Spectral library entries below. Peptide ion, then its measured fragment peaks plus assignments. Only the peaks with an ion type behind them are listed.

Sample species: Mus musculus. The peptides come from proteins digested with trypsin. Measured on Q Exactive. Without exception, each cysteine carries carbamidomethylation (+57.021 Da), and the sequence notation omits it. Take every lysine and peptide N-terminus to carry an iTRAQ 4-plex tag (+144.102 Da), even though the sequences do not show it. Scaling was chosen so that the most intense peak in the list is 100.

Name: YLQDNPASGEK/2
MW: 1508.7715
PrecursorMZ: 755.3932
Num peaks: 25
136.076 7 immonium Y
145.108 74 tag ion
212.102 9 int. NP
230.077 6 int. DN
280.178 21 a1
291.214 87 y1
308.173 72 b1
358.134 7 int. QDN
402.247 12 y2-H2O
420.257 20 y2
477.277 55 y3
546.301 8 y4-H2O
549.317 21 b3
564.311 75 y4
635.350 16 y5
664.342 58 b4
714.391 11 y6-H2O
732.401 100 y6
746.883 7 parent-NH3++
778.387 32 b5
846.444 33 y7
961.469 21 y8
1072.512 14 b9-H2O
1089.528 10 y9
1202.617 17 y10
Confidence: 99%

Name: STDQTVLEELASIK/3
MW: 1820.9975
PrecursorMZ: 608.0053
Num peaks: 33
102.055 13 immonium E
145.108 17 tag ion
173.128 7 int. TV-CO
201.124 4 int. TV
215.139 16 int. LE-CO
232.141 4 b1
241.081 12 int. EE-H2O
243.134 32 int. LE
259.092 17 int. EE
291.215 100 y1
354.164 5 int. LEE-H2O
372.176 10 int. LEE
404.298 42 y2
448.216 29 b3
473.321 5 y3-H2O
491.331 57 y3
544.357 5 y4-H2O
562.369 60 y4
576.275 28 b4
649.326 5 a5
659.312 53 b5-H2O
675.454 15 y5
677.322 54 b5
748.396 5 a6
758.381 28 b6-H2O
776.390 69 b6
804.495 8 y6
889.474 26 b7
915.527 5 y7-H2O
933.534 5 y7
1018.519 19 b8
1046.627 5 y8
1147.553 20 b9
Confidence: 99%

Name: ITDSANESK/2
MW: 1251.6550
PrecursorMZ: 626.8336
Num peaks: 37
102.055 3 immonium E
145.108 98 tag ion
159.076 3 int. SA
217.081 5 int. TD
226.082 4 int. NE-H2O
230.198 24 a1
244.092 6 int. NE
258.193 25 b1
291.215 77 y1
304.114 3 int. TDS
359.242 7 b2
360.236 10 y2-H2O
378.246 100 y2
402.163 3 int. SANE
456.258 7 b3-H2O
474.268 55 b3
489.279 22 y3-H2O
507.289 23 y3
533.307 4 a4
543.290 10 b4-H2O
561.300 19 b4
604.300 8 y4-NH3
614.328 12 b5-H2O
617.829 8 parent-H2O++
621.333 31 y4
632.340 9 b5
692.369 19 y5
746.380 12 b6
761.392 10 y6-H2O
762.379 5 y6-NH3
779.402 62 y6
875.422 8 b7
877.409 4 y7-NH3
894.430 23 y7
962.457 4 b8
977.472 9 y8-H2O
995.477 56 y8
Confidence: 99%

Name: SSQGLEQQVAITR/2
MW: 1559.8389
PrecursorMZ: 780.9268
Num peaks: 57
101.071 10 immonium Q
112.087 6 immonium R-NH3
145.109 61 tag ion
158.092 15 y1-NH3
171.113 7 int. GL
175.119 93 y1
204.145 35 a1
232.140 52 b1
240.097 12 int. EQ-H2O
257.125 17 int. QQ
258.109 10 int. EQ
259.140 36 y2-NH3
276.166 25 y2
291.179 11 a2
299.171 11 int. QGL
301.163 7 b2-H2O
319.172 25 b2
356.193 6 int. QQV
368.156 15 int. EQQ-H2O
371.191 5 int. LEQ
386.167 12 int. EQQ
389.250 15 y3
419.237 24 a3
428.213 8 int. QGLE
429.221 11 b3-H2O
443.261 7 y4-NH3
447.232 44 b3
460.289 35 y4
486.244 9 b4-H2O
504.253 75 b4
559.356 22 y5
589.344 28 a5
617.338 40 b5
670.390 9 y6-NH3
687.415 25 y6
718.387 5 a6
728.370 5 b6-H2O
746.382 41 b6
771.921 7 parent-H2O++
772.418 17 parent-NH3++
797.463 6 y7-H2O
798.450 14 y7-NH3
815.473 62 y7
874.438 29 b7
926.505 9 y8-H2O
944.517 62 y8
1002.498 25 b8
1057.600 28 y9
1083.550 5 b9-H2O
1101.566 8 b9
1114.620 100 y10
1172.598 9 b10
1224.670 6 y11-H2O
1225.653 31 y11-NH3
1242.681 21 y11
1311.696 5 y12-H2O
1329.712 56 y12
Confidence: 99%

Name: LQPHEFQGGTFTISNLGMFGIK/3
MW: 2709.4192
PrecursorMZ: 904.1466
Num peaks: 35
101.071 6 immonium Q
110.071 7 immonium H
120.081 31 immonium F
145.109 27 tag ion
216.097 6 int. GGT
230.198 10 a1
258.193 17 b1
291.215 100 y1
297.155 34 int. ISN-H2O
310.685 15 b4++
315.166 7 int. ISN
364.160 8 int. PHE
375.206 37 b5++
386.252 32 b2
404.299 18 y2
448.741 12 b6++
461.320 39 y3
512.770 20 b7++
541.283 16 b8++
569.792 15 b9++
592.369 10 a4
608.389 36 y4
611.310 34 b10-H2O++
620.314 10 b10++
620.365 21 b4
639.290 6 int. PHEFQ
721.416 8 a5
735.368 10 b12-H2O++
739.432 11 y5
749.408 32 b5
796.452 34 y6
896.476 17 b6
909.535 9 y7
1024.527 9 b7
1110.607 9 y9
Confidence: 99%

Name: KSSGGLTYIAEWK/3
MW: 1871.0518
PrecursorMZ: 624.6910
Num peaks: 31
136.076 84 immonium Y
145.108 23 tag ion
159.092 22 immonium W
237.123 12 int. TY-CO
249.160 9 int. YI-CO
265.118 10 int. TY
277.154 5 int. YI
291.215 94 y1
324.700 5 b4++
353.210 36 b5++
409.752 36 b6++
451.271 99 b7-H2O++
460.278 46 b7++
477.294 99 y2
532.804 14 b8-H2O++
541.808 21 b8++
588.326 26 y3-H2O
606.338 34 y3
648.393 6 b4
659.363 5 y4-H2O
677.374 100 y4
705.414 41 b5
790.458 25 y5
818.499 33 b6
891.553 5 a7
901.536 56 b7-H2O
919.546 27 b7
953.521 13 y6
1054.615 13 a8
1064.601 10 b8-H2O
1082.609 19 b8
Confidence: 99%